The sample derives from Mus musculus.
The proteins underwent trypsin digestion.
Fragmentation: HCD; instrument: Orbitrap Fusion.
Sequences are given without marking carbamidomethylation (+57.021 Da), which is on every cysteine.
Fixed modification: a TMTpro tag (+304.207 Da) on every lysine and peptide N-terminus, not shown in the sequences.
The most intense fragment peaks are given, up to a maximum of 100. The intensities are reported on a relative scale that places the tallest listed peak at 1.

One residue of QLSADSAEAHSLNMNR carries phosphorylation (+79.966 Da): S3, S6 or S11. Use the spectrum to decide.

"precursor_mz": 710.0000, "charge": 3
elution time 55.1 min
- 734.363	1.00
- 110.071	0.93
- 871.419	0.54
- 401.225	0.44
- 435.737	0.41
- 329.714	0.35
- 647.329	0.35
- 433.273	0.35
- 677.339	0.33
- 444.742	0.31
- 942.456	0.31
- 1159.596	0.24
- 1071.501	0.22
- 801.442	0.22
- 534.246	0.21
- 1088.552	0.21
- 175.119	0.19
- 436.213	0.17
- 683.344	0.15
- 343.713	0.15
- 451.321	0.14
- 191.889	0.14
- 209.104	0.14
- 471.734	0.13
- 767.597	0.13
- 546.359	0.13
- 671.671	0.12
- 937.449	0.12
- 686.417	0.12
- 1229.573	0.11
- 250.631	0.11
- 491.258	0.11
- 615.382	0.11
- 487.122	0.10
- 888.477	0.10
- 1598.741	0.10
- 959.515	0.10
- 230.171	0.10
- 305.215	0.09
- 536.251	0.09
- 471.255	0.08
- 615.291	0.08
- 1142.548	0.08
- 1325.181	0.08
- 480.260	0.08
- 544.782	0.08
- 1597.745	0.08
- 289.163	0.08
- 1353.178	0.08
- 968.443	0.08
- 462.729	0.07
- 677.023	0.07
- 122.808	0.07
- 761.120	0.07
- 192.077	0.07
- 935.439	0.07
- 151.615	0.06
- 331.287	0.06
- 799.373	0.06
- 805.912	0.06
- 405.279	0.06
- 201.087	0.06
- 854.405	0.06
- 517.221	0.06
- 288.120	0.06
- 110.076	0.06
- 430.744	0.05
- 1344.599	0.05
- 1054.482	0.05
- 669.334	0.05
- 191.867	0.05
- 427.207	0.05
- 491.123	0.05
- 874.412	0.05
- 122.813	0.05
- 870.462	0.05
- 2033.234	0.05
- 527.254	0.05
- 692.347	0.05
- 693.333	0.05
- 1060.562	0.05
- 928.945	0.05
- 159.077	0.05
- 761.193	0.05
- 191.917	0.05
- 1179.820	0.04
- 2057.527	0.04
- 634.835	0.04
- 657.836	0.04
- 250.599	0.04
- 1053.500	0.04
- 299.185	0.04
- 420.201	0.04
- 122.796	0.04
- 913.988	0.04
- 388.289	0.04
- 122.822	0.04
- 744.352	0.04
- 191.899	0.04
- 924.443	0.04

S3 bears the modification, and the peptide is QLS(+79.97)ADSAEAHSLNMNR. The ion evidence from y11^2+ at 615.291, y11 at 1229.573 and y12 at 1344.599 matches a modified S3 and not a modification on S6. A modification at S3 accounts for y6 at 734.363, y8 at 942.456 and y9 at 1071.501, whereas one at S11 does not.

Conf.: firm, 99%
Peaks accounted for: 110.071 immonium H, 159.077 internal-SA, 175.119 y1, 201.087 internal-AE, 209.104 internal-AH, 288.120 internal-SAE, 289.163 y2, 305.215 whole tag, 405.279 a1, 420.201 y3, 427.207 y7-18^2+, 433.273 b1, 436.213 y7^2+, 462.729 y8-18^2+, 471.734 y8^2+, 517.221 y4-17, 527.254 y9-18^2+, 534.246 y4, 536.251 y9^2+, 546.359 b2, 615.291 y11^2+, 615.382 b3-98, 647.329 y5, 677.339 precursor-98^3+, 686.417 b4-98, 692.347 b11-98^2+, 734.363 y6, 799.373 y15-98^2+, 801.442 b5-98, 805.912 b13-98^2+, 854.405 y7-17, 871.419 y7, 888.477 b6-98, 924.443 y8-18, 942.456 y8, 959.515 b7-98, 968.443 b6-18, 1053.500 y9-18, 1054.482 y9-17, 1071.501 y9, 1088.552 b8-98, 1142.548 y10, 1159.596 b9-98, 1229.573 y11, 1344.599 y12, 1597.745 y15-98, 1598.741 y15-98 isotope